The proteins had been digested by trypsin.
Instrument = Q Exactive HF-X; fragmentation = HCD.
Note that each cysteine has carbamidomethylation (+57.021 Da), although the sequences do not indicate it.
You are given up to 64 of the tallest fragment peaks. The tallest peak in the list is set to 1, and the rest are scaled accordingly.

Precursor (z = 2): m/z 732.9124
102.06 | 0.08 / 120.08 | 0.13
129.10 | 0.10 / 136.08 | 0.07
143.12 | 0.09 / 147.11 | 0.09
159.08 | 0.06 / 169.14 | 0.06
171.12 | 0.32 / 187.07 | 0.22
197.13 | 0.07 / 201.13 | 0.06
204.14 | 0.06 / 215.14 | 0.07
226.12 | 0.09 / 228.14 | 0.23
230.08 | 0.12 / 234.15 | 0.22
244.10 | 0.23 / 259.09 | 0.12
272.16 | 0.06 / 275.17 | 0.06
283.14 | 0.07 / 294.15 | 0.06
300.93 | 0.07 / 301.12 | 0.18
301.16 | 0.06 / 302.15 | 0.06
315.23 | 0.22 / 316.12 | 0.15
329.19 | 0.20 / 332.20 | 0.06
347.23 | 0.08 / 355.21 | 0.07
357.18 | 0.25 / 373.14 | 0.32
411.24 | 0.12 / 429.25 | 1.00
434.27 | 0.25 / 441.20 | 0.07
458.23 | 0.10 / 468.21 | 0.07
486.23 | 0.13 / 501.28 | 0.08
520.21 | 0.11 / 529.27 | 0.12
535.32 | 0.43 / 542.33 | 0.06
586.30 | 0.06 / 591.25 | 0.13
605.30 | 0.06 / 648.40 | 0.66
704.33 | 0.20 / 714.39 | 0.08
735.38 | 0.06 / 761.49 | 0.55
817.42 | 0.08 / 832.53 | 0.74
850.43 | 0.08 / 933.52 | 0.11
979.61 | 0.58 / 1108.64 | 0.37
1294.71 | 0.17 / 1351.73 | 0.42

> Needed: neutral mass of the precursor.
First m/z − 1.00728, then × 2: 1463.810 Da.

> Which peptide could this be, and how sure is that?
IGGEEFAILTSLSK
Posterior probability: 99%

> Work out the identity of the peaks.
102.06	imm(E)
120.08	imm(F)
129.10	y1-18
143.12	a2
147.11	y1
159.08	internal-GE-28
171.12	b2
187.07	internal-GE
197.13	internal-LT-18
201.13	internal-SL
215.14	internal-LT
228.14	b3
234.15	y2
244.10	internal-GGE
259.09	internal-EE
316.12	internal-GEE
329.19	a4
332.20	internal-FAI
347.23	y3
357.18	b4
373.14	internal-GGEE
434.27	y4
458.23	a5
468.21	b5-18
486.23	b5
535.32	y5
648.40	y6
704.33	b7
761.49	y7
817.42	b8
832.53	y8
1108.64	y10
1294.71	y12
1351.73	y13